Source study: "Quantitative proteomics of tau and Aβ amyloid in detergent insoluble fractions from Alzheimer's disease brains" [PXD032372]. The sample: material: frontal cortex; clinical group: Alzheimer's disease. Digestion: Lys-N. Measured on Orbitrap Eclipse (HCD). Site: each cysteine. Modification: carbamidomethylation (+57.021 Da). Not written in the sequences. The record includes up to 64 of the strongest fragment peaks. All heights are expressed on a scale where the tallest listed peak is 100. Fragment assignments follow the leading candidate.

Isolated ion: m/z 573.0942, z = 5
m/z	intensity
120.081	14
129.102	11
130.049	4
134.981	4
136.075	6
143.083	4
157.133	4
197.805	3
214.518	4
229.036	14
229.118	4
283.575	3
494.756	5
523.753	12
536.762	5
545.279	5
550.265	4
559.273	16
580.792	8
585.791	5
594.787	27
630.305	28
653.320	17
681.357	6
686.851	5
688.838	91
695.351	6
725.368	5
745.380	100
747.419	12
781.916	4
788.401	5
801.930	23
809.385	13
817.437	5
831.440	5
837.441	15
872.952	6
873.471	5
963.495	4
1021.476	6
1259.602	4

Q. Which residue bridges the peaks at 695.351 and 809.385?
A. The spacing of 114.034 matches asparagine (N), whose residue mass is 114.043.

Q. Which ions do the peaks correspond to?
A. 695.351 is y5 | 809.385 is y6 | 1021.476 is y8 | 653.320 is y10²⁺ | 688.838 is y11²⁺ | 745.380 is y12²⁺ | 801.930 is y13²⁺ | 837.441 is y14²⁺ | 872.952 is y15²⁺ | 129.102 is b2²⁺ | 788.401 is b7 | 523.753 is b9²⁺ | 559.273 is b10²⁺ | 594.787 is b11²⁺ | 1259.602 is b12 | 630.305 is b12²⁺ | 686.851 is b13²⁺ | 550.265 is b10-H2O²⁺ | 585.791 is b11-H2O²⁺ | 143.083 is AA internal | 229.118 is EV internal | 120.081 is F immonium

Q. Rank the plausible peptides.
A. KKSESEVEEAAAIIAQRPDNPREFF
ID confidence: 0.99